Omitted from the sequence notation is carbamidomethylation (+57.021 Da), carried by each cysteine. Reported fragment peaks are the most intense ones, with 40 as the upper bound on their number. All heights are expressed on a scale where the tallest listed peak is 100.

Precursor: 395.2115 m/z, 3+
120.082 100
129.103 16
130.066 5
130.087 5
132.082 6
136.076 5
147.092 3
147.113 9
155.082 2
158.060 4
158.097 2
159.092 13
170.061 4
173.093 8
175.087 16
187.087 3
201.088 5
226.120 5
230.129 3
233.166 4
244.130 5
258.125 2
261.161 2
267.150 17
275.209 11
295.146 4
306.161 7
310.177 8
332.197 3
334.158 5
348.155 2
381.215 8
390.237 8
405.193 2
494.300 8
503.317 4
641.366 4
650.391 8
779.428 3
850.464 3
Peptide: FWAEFIDKK (prob. 0.99)
Chemical formula: C59H82N12O14; Theoretical neutral mass: 1182.6073 Da; Backbone bonds with an ion: 7 of 8; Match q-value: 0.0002; Neutral mass: 1182.613 Da; Order not shown by the fragments: F1-W2
Fragment assignments:
- imm(F), 120.08
- y_1-H2O, 129.10
- imm(W), 159.09
- y_2, 275.21
- y_1, 147.11
- y_6-H2O++, 381.22
- y_5, 650.39
- internal-AE-CO, 173.09
- y_3, 390.24
- a_2, 306.16
- y_1-NH3, 130.09
- internal-DK, 244.13
- b_2, 334.16
- internal-AE, 201.09
- internal-FI-CO, 233.17
- y_4, 503.32
- y_7, 850.46
- y_6, 779.43
- internal-WA-CO, 230.13
- b_3, 405.19
- internal-WA, 258.13
- internal-FI, 261.16
- internal-AEF, 348.16

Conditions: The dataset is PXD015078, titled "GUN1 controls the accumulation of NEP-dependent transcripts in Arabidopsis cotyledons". Taxon: Arabidopsis thaliana. Peptides were produced with trypsin as the protease. The measurements were made on Q Exactive.